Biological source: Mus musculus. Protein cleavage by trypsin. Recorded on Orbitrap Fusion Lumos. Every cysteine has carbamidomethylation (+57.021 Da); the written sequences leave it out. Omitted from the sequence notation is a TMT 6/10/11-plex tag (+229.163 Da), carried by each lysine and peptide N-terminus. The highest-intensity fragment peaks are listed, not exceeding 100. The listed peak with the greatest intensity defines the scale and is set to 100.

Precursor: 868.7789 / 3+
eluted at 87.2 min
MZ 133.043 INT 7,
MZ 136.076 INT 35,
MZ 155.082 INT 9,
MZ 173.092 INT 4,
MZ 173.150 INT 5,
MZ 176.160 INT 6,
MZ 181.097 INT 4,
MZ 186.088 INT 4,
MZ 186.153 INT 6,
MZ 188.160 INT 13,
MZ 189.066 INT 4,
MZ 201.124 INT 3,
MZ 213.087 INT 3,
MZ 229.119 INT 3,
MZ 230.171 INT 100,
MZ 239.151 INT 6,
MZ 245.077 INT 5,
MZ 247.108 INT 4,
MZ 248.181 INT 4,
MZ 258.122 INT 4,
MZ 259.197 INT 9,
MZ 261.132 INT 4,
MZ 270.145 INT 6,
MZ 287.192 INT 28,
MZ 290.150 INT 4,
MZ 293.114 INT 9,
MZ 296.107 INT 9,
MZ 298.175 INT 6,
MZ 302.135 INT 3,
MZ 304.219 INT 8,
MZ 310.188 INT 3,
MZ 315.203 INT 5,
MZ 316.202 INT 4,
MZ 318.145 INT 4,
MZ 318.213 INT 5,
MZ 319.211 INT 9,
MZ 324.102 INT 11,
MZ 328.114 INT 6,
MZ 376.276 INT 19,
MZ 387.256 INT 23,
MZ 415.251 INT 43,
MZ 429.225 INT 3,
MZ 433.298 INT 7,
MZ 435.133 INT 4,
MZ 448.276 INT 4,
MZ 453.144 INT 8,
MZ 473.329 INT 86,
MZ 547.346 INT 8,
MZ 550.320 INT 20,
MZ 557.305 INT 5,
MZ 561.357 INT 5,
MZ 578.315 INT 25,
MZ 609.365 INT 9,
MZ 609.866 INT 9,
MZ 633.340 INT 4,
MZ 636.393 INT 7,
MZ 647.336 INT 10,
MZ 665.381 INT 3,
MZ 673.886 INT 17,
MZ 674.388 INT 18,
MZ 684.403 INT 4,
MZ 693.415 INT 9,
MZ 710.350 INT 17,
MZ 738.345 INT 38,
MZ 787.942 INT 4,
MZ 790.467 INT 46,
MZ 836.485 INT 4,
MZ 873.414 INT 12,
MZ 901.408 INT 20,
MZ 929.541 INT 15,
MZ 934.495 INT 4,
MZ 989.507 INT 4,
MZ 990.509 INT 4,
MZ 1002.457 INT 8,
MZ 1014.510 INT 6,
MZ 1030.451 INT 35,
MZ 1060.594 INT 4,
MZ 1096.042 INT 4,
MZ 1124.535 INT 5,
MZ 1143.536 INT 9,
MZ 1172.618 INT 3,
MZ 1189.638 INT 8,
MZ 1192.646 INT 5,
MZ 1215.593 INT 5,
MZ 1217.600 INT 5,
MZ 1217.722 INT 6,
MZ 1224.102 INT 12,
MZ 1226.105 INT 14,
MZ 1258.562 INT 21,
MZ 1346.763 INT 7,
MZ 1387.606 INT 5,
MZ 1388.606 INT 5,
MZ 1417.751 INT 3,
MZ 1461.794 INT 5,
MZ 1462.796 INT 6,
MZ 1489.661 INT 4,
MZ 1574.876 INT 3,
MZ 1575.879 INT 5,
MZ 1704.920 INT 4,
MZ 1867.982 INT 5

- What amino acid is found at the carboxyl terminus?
  The residue is lysine (K).

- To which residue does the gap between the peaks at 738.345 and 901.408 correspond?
  The match is tyrosine (Y): gap 163.063, residue mass 163.063.

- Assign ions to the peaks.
  376.276 (y1) | 473.329 (y2) | 636.393 (y3) | 693.415 (y4) | 790.467 (y5) | 1217.722 (y9) | 609.365 (y9++) | 1346.763 (y10) | 673.886 (y10++) | 1461.794 (y11) | 1574.876 (y12) | 787.942 (y12++) | 287.192 (b1) | 415.251 (b2) | 578.315 (b3) | 738.345 (b4) | 901.408 (b5) | 1030.451 (b6) | 1143.536 (b7) | 1258.562 (b8) | 1387.606 (b9) | 310.188 (y3-NH3++) | 929.541 (y6-NH3) | 259.197 (a1) | 387.256 (a2) | 550.320 (a3) | 710.350 (a4) | 873.414 (a5) | 1002.457 (a6) | 155.082 (internal-PG) | 173.092 (internal-TA) | 201.124 (internal-LD-CO) | 229.119 (internal-LD) | 245.077 (internal-DE) | 293.114 (internal-YE) | 296.107 (internal-YC-CO) | 302.135 (internal-ETA) | 318.145 (internal-PGY) | 324.102 (internal-YC) | 435.133 (internal-CYE-H2O) | 453.144 (internal-CYE) | 133.043 (immonium C(cam)) | 136.076 (immonium Y) | 230.171 (whole tag) | 609.866 (y9++ M+1) | 674.388 (y10++ M+1) | 1388.606 (b9 M+1) | 1462.796 (y11 M+1) | 1575.879 (y12 M+1)

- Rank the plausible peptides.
  GQYCYELDETAVRPGYPK
Assignment confidence: 99%

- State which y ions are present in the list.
  y1, y2, y3, y4, y5, y9, y10, y11 and y12.

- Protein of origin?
  Vitronectin (Vtn, P29788), residues 176 to 193.

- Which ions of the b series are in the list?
  b1, b2, b3, b4, b5, b6, b7, b8 and b9.